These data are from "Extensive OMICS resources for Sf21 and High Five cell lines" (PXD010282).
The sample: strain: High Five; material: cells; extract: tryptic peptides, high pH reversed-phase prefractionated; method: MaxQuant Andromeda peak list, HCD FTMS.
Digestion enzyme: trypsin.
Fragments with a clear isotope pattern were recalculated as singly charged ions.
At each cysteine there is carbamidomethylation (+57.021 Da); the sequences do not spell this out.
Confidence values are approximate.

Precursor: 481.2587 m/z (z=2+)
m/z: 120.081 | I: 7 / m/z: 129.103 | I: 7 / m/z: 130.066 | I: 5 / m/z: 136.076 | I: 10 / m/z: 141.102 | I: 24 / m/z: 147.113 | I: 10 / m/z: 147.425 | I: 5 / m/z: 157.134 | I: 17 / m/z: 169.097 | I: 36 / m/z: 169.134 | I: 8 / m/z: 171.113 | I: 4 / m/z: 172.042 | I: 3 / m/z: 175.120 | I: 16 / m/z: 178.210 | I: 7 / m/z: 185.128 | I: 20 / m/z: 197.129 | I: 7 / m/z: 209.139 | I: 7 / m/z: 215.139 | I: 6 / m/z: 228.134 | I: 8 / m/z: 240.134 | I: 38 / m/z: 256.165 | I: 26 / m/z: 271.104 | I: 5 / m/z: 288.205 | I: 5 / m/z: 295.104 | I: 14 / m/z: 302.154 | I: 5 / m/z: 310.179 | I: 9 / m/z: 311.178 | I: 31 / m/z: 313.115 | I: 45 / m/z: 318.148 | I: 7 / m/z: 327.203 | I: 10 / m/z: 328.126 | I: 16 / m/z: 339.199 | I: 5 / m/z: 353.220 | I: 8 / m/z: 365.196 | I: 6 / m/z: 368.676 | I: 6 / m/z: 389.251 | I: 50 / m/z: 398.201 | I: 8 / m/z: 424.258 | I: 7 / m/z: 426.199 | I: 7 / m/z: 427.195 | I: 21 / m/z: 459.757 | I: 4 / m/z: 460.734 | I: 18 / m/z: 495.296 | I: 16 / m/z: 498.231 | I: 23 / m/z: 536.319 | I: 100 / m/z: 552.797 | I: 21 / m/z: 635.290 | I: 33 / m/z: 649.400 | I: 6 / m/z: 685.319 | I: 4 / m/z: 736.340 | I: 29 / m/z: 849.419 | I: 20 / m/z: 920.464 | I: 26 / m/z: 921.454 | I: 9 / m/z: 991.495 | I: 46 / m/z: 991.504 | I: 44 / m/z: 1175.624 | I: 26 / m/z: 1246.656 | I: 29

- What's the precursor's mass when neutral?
  Result 960.503 Da; calc: (m/z − 1.00728) × 2.

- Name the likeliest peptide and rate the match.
  (pyro)-QSNLFTLR (confidence 0.99)

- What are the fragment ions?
  175.12 (y1), 288.21 (y2), 389.25 (y3), 536.32 (y4), 649.40 (y5), 313.12 (b3), 426.20 (b4), 295.10 (b3-18), 398.20 (a4), 120.08 (imm(F))

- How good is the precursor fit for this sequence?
  m/z (calc) = 481.2587; error = 0.0 ppm.

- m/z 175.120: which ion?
  m/z 175.120 represents y1, namely the last residue (R), charge 1+.

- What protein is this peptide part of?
  TBC1 domain family member 9 isoform X1 (LOC118267222, A0A9R0D1P5, Spodoptera frugiperda), residues 286 to 293; the same sequence is also encoded elsewhere (other genes: 2).

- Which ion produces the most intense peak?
  The identity of the m/z 536.319 peak is y4: the last 4 residues (FTLR), charge 1+.